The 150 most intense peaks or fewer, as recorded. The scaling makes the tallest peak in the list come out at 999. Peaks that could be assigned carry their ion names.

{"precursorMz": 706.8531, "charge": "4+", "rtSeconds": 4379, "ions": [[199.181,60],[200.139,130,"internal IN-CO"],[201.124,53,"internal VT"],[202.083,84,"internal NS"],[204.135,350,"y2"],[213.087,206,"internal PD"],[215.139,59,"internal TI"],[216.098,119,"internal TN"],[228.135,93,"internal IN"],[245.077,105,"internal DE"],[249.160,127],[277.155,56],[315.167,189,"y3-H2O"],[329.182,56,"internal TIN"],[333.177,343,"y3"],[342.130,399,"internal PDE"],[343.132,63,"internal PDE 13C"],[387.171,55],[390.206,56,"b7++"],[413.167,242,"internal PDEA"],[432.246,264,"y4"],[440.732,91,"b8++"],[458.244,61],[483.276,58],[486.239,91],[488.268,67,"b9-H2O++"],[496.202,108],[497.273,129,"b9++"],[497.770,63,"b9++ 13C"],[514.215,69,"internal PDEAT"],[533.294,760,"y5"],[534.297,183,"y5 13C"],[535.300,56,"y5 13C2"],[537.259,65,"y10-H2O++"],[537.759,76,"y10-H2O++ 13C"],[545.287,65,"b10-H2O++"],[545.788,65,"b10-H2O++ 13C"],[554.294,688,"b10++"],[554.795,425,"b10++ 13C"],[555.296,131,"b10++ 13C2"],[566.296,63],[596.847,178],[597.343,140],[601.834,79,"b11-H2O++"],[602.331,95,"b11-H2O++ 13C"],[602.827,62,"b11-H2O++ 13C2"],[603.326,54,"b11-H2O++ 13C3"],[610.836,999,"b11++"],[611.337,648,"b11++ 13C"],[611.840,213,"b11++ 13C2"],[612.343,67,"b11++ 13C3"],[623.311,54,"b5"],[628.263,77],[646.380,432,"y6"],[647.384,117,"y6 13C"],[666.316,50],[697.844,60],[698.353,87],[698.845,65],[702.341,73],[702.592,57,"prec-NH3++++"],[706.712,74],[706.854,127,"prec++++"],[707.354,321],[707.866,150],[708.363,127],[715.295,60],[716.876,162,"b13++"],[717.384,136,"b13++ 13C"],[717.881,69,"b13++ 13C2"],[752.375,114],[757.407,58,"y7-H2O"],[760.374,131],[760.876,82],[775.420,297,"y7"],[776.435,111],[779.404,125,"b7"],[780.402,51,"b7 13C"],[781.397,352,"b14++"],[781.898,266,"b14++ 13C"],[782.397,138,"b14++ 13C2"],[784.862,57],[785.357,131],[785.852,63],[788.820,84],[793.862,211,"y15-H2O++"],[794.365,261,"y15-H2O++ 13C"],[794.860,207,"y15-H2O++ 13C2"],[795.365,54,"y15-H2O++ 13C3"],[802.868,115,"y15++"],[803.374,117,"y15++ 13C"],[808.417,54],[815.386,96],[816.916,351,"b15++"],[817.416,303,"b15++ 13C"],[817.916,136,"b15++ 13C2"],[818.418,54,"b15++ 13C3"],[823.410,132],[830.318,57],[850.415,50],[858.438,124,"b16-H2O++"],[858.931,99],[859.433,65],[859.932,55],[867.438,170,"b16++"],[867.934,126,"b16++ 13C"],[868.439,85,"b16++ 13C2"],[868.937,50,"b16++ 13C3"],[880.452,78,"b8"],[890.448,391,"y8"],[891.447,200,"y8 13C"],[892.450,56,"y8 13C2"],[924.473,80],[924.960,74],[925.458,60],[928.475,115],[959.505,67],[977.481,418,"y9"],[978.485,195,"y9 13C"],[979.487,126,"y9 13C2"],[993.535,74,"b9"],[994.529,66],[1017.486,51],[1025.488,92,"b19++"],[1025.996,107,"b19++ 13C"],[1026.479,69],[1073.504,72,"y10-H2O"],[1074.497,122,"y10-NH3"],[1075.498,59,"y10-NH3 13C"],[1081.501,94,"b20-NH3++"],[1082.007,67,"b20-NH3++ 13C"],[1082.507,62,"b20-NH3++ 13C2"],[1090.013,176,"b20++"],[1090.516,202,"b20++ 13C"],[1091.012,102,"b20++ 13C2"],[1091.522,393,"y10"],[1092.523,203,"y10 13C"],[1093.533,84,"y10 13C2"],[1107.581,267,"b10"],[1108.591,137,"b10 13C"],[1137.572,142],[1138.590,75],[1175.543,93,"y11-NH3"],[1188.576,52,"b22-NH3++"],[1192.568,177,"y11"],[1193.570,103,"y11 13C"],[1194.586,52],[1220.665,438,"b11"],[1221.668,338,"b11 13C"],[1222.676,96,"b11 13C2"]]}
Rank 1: LKDEHGVTINIPDEATNSDEITVEGK (0.99)
Modifications: none
Calculated monoisotopic mass: 2823.3774 Da
Precursor error: +2.1 ppm
Explained intensity: 80%
Cleavages seen: 18 of 25
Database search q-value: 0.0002
Protein: Vgln-1 (WBGene00273756, A0A2A6B6I8)
Residues: 431-456
Precursor neutral mass: 2823.383 Da
Stretches of unproven order: L1-H5, G6-V7, P12-D13, G25-K26

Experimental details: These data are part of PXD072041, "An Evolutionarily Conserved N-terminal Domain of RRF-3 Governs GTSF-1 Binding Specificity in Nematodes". Species in the dataset: Caenorhabditis briggsae and Pristionchus pacificus. Gravid adult lysate immunoprecipitation; short SDS-PAGE run, in-gel trypsin digestion, StageTip desalting; nano-LC C18 94 min gradient on Q Exactive Plus, top 10 data-dependent acquisition, label-free quantification with MaxQuant. Sample conditions: material: whole animals (gravid adults); genotype: wild type; treatment: IgG control (rabbit IgG); time: adult; extract: immunoprecipitation. Protein cleavage by trypsin. Acquisition details: instrument Q Exactive Plus, fragmentation HCD.